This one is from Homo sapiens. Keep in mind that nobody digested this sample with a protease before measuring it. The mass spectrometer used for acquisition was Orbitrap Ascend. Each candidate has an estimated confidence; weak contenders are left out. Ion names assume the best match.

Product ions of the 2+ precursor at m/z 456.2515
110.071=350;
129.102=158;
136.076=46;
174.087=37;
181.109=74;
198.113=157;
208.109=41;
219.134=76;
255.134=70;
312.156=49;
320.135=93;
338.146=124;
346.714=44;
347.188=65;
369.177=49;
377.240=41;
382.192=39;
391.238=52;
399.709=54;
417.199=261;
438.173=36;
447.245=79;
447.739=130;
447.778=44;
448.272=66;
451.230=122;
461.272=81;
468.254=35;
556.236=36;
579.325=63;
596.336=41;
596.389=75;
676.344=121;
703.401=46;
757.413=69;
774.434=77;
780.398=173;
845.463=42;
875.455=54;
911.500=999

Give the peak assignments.
- 110.071: imm(H)
- 181.109: a2
- 219.134: y2
- 320.135: b3-H2O
- 338.146: b3
- 347.188: b6(2+)
- 382.192: b7-NH3(2+)
- 447.245: precursor-H2O(2+)
- 447.739: precursor-NH3(2+)
- 451.230: b4
- 461.272: y4
- 579.325: b5
- 676.344: b6-NH3
- 703.401: y6
- 757.413: y7-NH3
- 774.434: y7
- 780.398: b7
- 911.500: precursor

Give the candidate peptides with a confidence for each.
HAEIKNSL
Confidence: high, 99%

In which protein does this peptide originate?
PC4 and SFRS1-interacting protein (PSIP1, O75475), residues 356 to 363.

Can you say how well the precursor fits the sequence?
The deviation from the calculated m/z of 456.2509 is +1.3 ppm.